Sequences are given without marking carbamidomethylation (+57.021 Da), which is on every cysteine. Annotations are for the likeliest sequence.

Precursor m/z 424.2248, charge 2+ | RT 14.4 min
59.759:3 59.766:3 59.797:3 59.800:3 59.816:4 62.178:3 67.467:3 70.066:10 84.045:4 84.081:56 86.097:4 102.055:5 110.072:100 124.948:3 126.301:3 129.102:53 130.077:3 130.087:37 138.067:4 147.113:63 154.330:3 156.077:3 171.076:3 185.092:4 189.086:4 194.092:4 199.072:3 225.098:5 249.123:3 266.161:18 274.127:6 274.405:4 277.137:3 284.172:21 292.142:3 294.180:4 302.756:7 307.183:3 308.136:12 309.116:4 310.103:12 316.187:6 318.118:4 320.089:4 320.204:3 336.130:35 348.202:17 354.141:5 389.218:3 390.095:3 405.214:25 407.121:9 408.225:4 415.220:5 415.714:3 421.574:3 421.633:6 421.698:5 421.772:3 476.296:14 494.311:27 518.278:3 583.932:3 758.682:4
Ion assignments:
110.072  H immonium
147.113  y1
84.081  K-NH3 immonium
129.102  y1-H2O
130.087  y1-NH3
336.130  b3-H2O
494.311  y4
284.172  y2
266.161  y2-H2O
348.202  int HPL
476.296  y4-H2O
70.066  P immonium
316.187  y5^2
415.220  precursor-H2O^2
225.098  int SH
354.141  b3
102.055  a1
86.097  L/I immonium
189.086  a2
84.045  E-H2O immonium
415.714  precursor-NH3^2
199.072  b2-H2O
Rank 1: ESHPLHK - 0.85 / anything else - 0.15
Modifications: none | Mass error: +0.3 ppm | Share of listed intensity explained: 72% | Bond coverage: 4 of 6 | Source protein: ATP-dependent zinc metalloprotease YME1L (YME1L, F3YDF1) | Position in protein: 576-582 | Protein's organism: Drosophila melanogaster | Observed mass: 846.435 Da | Stretches of unproven order: E1-S2, P4-L5

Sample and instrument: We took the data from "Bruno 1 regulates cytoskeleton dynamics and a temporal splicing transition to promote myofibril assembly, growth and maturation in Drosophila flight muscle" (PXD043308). In terms of species, the sample is from Drosophila melanogaster. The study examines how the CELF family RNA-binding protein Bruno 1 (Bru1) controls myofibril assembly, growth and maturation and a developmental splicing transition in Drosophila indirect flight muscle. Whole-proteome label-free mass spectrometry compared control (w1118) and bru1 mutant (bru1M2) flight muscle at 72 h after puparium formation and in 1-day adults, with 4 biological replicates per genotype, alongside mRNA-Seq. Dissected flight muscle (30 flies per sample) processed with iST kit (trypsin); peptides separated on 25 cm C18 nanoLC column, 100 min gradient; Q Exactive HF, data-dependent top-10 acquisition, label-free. Proteins were subjected to digestion with trypsin. Instrument: Q Exactive HF, HCD.